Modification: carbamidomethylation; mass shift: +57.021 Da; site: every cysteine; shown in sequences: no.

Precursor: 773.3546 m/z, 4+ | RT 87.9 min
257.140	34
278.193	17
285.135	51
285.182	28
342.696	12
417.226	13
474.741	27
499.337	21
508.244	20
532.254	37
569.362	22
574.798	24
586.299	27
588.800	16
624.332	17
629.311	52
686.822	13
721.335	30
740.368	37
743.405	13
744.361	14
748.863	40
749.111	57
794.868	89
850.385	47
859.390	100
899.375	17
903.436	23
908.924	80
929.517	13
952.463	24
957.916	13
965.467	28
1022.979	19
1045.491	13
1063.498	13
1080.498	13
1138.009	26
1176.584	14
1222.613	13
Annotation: 278.193 y2 +PR(+6.02), 569.362 y4 +ER(+6.02), 285.182 y4(2+), 342.696 y5(2+) +D, 508.244 y8(2+) +SED, 629.311 y10(2+) +LE, 686.822 y11(2+) +D, 957.916 y15(2+), 285.135 b2 +HF, 586.299 b5 +STL, 417.226 b7(2+) +K(+4.03)D, 474.741 b8(2+) +D, 1063.498 b9 +D, 532.254 b9(2+), 1176.584 b10 +L, 588.800 b10(2+), 721.335 y12-H3PO4(2+), 794.868 y13-H3PO4(2+), 859.390 y14-H3PO4(2+), 899.375 y14-H2O(2+), 908.924 y15-H3PO4(2+), 965.467 y16-H3PO4(2+), 1022.979 y17-H3PO4(2+), 1080.498 y18-H3PO4(2+), 1138.009 y19-H3PO4(2+), 1045.491 b9-H2O, 257.140 a2, 748.863 prec-H3PO4(4+), 749.111 prec-H3PO4(4+) isotope
Possible peptides: {"HFSTLK(+4.03)DDDLVEFS(+79.97)DLESEDDER(+6.02)PR(+6.02)": "99%"}
PTMs: a SILAC label on K6, phosphorylation on S14, a heavy SILAC label on R23 and a heavy SILAC label on R25; Molecular formula: C115[13C]12H189[2H]4N34O53P; Mass error: +1.6 ppm; Share of listed intensity explained: 79%; Cleavages seen: 12 of 24; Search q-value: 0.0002

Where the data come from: This one is from Homo sapiens. Experimental condition: strain: Jurkat (CD22BBz CAR clone) co-incubated with NALM6; material: cells; time: 15 min co-incubation; extract: phosphopeptides (TiO2 and Fe-NTA enrichment); fraction: high pH fraction 11. Digested with trypsin. Fragmentation: HCD; instrument: Q Exactive HF-X.